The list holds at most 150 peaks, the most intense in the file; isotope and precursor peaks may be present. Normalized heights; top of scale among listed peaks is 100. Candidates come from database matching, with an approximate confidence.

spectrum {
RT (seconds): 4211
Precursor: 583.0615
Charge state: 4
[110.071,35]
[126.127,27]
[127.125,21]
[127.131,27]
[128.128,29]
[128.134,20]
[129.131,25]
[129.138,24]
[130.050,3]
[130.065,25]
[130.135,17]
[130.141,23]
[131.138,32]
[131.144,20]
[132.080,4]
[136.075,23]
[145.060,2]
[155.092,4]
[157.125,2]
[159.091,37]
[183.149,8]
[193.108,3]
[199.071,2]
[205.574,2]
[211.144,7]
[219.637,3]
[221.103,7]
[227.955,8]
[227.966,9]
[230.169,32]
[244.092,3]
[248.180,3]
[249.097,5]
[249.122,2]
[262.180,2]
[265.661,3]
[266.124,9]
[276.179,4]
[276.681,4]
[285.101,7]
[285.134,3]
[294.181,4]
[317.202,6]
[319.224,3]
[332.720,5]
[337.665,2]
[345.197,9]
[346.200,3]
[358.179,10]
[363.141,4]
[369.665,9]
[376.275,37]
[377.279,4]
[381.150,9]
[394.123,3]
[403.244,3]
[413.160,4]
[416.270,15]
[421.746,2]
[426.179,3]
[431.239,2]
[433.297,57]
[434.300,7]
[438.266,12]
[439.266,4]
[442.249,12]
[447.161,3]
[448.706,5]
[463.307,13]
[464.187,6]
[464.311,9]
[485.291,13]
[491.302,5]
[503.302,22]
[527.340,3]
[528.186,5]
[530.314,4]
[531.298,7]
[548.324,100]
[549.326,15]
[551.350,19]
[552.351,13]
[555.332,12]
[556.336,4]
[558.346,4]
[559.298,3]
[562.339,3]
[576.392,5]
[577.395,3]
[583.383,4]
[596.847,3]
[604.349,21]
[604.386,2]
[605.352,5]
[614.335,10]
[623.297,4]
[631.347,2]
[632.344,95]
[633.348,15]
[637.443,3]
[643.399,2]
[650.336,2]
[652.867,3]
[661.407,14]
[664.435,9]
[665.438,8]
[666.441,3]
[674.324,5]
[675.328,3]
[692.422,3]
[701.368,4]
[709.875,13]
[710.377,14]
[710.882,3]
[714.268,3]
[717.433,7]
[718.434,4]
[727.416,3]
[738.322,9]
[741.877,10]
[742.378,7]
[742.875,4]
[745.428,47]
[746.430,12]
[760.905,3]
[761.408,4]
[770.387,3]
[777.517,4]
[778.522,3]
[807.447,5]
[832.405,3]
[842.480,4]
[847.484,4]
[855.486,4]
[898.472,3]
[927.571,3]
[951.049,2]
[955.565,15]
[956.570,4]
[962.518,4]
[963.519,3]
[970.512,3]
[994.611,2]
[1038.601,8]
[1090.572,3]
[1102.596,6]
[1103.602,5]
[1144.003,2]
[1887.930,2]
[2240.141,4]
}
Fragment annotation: 376.275 y1 +K[TMT6plex] | 433.297 y2 +G | 548.324 y3 +N[Deamidated] | 661.407 y4 +L | 847.484 y5 +W | 962.518 y6 +D | 1090.572 y7 +Q | 317.202 b1 +[TMT6plex]-S | 416.270 b2 +V | 503.302 b3 +S | 632.344 b4 +E | 745.428 b5 +L | 842.480 b6 +P | 955.565 b7 +I | 1102.596 b8 +M[Oxidation] | 741.877 b11(2+) +HQD | 530.314 y3-18 | 531.298 y3-17 | 643.399 y4-18 | 485.291 b3-18 | 614.335 b4-18 | 727.416 b5-18 | 1038.601 b8-64 | 604.349 a4 | 717.433 a5 | 927.571 a7 | 183.149 int LP-28 | 211.144 int LP | 244.092 int QD | 266.124 int HQ | 285.101 int M[Oxidation]H | 358.179 int PIM[Oxidation] | 381.150 int HQD | 413.160 int M[Oxidation]HQ | 528.186 int M[Oxidation]HQD | 623.297 int PIM[Oxidation]HQ | 738.322 int PIM[Oxidation]HQD | 110.071 Imm-H | 159.091 Imm-W | 230.169 whole tag | 126.127 reporter | 127.125 reporter | 127.131 reporter | 128.128 reporter | 128.134 reporter | 129.131 reporter | 129.138 reporter | 130.135 reporter | 130.141 reporter | 131.138 reporter | 131.144 reporter | 377.279 y1+i | 434.300 y2+i | 549.326 y3+i | 605.352 a4+i | 633.348 b4+i | 718.434 a5+i | 742.378 b11(2+)+i | 742.875 b11(2+)+2i | 746.430 b5+i | 956.570 b7+i | 963.519 y6+i | 1103.602 b8+i
Shortlist:
  [TMT6plex]-SVSELPIM[Oxidation]HQDWLN[Deamidated]GK[TMT6plex]: 0.98
Formula: C98[13C]8H167N23[15N]2O31S; Cleavages seen: 15 of 15; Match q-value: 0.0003; Observed mass: 2328.217 Da; Residues whose order the peaks leave open: none

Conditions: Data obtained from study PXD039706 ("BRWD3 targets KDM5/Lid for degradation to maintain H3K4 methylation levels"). Species sampled: Drosophila melanogaster. The peptides come from proteins digested with trypsin. MS/MS on Orbitrap Fusion, fragmentation by HCD.